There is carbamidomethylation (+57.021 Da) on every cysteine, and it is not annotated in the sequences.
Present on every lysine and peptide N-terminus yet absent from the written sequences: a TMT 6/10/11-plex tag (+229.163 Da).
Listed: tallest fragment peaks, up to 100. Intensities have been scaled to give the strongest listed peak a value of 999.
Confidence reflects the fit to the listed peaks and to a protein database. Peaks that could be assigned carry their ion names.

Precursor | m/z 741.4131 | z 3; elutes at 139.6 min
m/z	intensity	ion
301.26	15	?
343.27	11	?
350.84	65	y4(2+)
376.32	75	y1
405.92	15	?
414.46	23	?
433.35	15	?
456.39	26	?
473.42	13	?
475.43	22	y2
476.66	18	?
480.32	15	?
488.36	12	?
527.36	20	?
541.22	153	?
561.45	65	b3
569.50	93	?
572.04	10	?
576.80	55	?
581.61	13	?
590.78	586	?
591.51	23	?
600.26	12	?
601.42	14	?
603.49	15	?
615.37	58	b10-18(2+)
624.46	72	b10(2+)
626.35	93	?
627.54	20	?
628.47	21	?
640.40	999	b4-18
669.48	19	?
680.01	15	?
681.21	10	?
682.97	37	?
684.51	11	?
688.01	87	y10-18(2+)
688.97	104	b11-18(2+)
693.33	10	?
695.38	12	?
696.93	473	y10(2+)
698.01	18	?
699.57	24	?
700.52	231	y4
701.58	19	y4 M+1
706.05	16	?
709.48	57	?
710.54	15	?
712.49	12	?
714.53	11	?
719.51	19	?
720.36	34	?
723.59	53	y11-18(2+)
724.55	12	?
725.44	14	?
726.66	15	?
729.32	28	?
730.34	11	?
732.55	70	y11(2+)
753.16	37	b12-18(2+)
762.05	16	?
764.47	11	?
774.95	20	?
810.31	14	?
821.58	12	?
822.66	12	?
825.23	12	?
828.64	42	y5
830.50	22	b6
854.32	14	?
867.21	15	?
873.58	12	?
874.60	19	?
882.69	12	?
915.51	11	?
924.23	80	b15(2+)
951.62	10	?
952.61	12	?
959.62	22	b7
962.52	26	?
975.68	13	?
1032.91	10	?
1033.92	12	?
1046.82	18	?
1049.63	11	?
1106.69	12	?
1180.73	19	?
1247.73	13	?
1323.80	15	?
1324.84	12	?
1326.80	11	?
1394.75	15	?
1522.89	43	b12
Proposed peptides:
  AFIPTAESNSFQPQVK (very high, 99%)
Elemental formula: C96[13C]8H162N22[15N]2O29; Share of listed intensity explained: 56%; Cleavages seen: 9 of 15; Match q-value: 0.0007; Protein: DNA-binding protein RFX7 (RFX7, Q2KHR2); Residues: 280-295; Species: Homo sapiens; Precursor neutral mass: 2221.217 Da; Specificity: one end was not made by the enzyme

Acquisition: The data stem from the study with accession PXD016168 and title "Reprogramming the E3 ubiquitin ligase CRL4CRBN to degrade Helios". The analysed material came from Homo sapiens. Recorded for this sample: run type: fraction series; strain: Jurkat; material: cells; health: T-cell acute lymphoblastic leukemia cell line; time: 4 hours; tmt channels: vehicle (DMSO) x3, ALV1 1 µM, ALV2 1 µM; fraction: 16. Enzymatic digestion was performed using trypsin. Setup: Orbitrap Fusion Lumos, CID. Low-resolution MS/MS; allow 0.5 m/z on fragment masses.